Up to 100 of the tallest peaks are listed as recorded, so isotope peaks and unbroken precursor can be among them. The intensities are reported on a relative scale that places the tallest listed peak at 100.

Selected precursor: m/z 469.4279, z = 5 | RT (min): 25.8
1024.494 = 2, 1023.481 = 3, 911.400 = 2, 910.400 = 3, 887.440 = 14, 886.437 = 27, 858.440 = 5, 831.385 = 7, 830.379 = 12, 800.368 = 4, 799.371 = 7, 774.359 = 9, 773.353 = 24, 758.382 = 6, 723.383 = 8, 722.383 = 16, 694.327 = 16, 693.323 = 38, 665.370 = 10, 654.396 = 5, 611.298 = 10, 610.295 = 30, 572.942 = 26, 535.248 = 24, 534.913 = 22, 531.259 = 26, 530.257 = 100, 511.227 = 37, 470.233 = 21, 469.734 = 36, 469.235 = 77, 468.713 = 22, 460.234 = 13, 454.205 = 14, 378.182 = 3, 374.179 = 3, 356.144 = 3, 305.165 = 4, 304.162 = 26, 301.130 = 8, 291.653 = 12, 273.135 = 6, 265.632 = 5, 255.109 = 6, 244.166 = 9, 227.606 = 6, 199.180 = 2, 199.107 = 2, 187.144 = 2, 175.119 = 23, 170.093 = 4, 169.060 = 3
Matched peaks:
m/z 169.060: b2-H2O
m/z 175.119: y1
m/z 227.606: b4-H2O^2+
m/z 265.632: y4^2+
m/z 273.135: int. HY-CO
m/z 301.130: int. HY
m/z 304.162: y2
m/z 305.165: y2 isotope
m/z 356.144: int. PEE
m/z 454.205: b4-H2O
m/z 530.257: y4
m/z 531.259: y4 isotope
m/z 534.913: y14^3+
m/z 535.248: y14^3+ isotope
m/z 610.295: b6-H2O
m/z 611.298: b6-H2O isotope
m/z 693.323: y5
m/z 694.327: y5 isotope
m/z 830.379: y6
m/z 831.385: y6 isotope
Proposed sequence: EGERGVIADRGSGTQHYPEER
Certainty: 0.90
Other candidates: nothing close
PTMs: none; Molecular formula: C96H151N33O36; Precursor mass error: +1.4 ppm; Protein match: SAFB-like transcription modulator (Sltm, Q8CH25); Organism: Mus musculus

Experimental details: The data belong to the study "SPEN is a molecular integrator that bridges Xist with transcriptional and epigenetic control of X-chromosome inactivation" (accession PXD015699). The analysed material came from Mus musculus. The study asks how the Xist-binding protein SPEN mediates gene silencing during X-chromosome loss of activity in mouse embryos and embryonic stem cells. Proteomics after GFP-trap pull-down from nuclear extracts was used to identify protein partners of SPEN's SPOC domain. Conditions of this sample: material: nuclear extract; extract: GFP-trap immunoprecipitate. Proteins were proteolysed with trypsin. Fragmentation: HCD; instrument: Q Exactive HF-X.